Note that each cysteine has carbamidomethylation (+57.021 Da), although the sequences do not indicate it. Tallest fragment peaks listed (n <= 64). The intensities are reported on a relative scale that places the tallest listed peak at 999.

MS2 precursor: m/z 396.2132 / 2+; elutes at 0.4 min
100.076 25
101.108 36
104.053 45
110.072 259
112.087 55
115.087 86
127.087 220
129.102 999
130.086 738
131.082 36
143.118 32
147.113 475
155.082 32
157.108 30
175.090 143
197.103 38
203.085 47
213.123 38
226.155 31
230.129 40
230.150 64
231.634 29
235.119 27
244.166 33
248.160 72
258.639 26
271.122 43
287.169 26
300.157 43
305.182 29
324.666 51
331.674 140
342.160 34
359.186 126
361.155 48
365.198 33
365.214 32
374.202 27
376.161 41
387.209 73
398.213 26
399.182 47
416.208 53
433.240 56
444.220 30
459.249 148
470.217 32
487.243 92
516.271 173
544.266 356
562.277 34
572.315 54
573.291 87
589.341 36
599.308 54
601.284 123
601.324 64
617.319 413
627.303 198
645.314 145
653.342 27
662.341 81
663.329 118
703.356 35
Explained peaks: 147.113 y(1) +K, 248.160 y(2) +T, 305.182 y(3) +G, 433.240 y(5) +GA, 589.341 y(6) +R, 203.085 b(2) +AM, 359.186 b(3) +R, 416.208 b(4) +G, 487.243 b(5) +A, 544.266 b(6) +G, 645.314 b(7) +T, 129.102 y(1)-H2O, 130.086 y(1)-NH3, 230.150 y(2)-H2O, 287.169 y(3)-H2O, 572.315 y(6)-NH3, 703.356 y(7)-NH3, 342.160 b(3)-NH3, 399.182 b(4)-NH3, 470.217 b(5)-NH3, 235.119 b(5)-H2O++, 627.303 b(7)-H2O, 175.090 a(2), 459.249 a(5), 516.271 a(6), 617.319 a(7), 387.209 prec-H2O++, 101.108 Imm-K, 104.053 Imm-M, 112.087 Imm-R-NH3
Best candidate: AMRGAGTK [0.99]
PTMs: none
Chemical formula: C31H58N12O10S
Cleavages seen: 6 of 7
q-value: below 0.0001
Organism: Mus musculus
Residues the ladder does not order: A1-M2

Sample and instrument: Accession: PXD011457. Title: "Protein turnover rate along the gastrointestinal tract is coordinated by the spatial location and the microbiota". The biological material was derived from Mus musculus. Experimental condition: fraction: SAX fraction pH 11. Cleaved with trypsin. Fragmentation: HCD.